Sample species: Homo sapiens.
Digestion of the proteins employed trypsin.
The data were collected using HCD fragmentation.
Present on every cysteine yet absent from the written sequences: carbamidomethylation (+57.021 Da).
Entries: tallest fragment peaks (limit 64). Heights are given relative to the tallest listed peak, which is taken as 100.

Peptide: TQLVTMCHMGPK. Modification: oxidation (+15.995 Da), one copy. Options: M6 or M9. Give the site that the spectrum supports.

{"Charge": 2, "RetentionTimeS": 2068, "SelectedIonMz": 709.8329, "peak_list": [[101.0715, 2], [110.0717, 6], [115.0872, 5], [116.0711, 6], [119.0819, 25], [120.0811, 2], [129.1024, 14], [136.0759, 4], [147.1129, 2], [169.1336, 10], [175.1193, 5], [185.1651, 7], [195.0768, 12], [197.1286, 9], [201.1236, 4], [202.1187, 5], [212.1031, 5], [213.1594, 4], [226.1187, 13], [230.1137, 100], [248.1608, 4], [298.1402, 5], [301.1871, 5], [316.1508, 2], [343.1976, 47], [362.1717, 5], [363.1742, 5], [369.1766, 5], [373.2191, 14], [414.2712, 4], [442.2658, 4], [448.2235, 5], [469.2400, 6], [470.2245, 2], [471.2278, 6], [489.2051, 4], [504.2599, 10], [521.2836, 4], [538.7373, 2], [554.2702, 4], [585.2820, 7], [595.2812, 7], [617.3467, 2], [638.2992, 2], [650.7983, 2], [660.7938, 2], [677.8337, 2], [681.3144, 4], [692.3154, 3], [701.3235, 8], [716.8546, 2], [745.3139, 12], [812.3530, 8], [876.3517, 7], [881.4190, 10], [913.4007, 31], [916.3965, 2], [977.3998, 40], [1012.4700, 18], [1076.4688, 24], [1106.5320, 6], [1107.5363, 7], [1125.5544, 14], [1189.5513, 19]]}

Modified at M9: TQLVTMCHM[+15.9949]GPK. Evidence: y4 at 448.2235, y5 at 585.2820 and y6 at 745.3139. Fits M9. Does not fit M6.

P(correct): 99%
Identified fragments: 230.1137: b2; 343.1976: b3; 977.3998: y8; 913.4007: y8-CH4SO; 1076.4688: y9; 1189.5513: y10; 1012.4700: y9-CH4SO; 129.1024: y1-H2O; 1125.5544: y10-CH4SO; 745.3139: y6; 812.3530: y7-CH4SO; 701.3235: prec-NH3²⁺; 876.3517: y7; 595.2812: y10²⁺; 585.2820: y5; 185.1651: internal LV-CO; 110.0717: imm(H); 301.1871: y3; 448.2235: y4; 202.1187: a2; 212.1031: b2-H2O; 442.2658: b4; 201.1236: internal VT; 521.2836: y5-CH4SO; 213.1594: internal LV; 681.3144: y6-CH4SO; 489.2051: y8²⁺; 414.2712: a4; 650.7983: y11-NH3²⁺; 677.8337: prec-CH4SO²⁺; 538.7373: y9²⁺; 101.0715: imm(Q); 147.1129: y1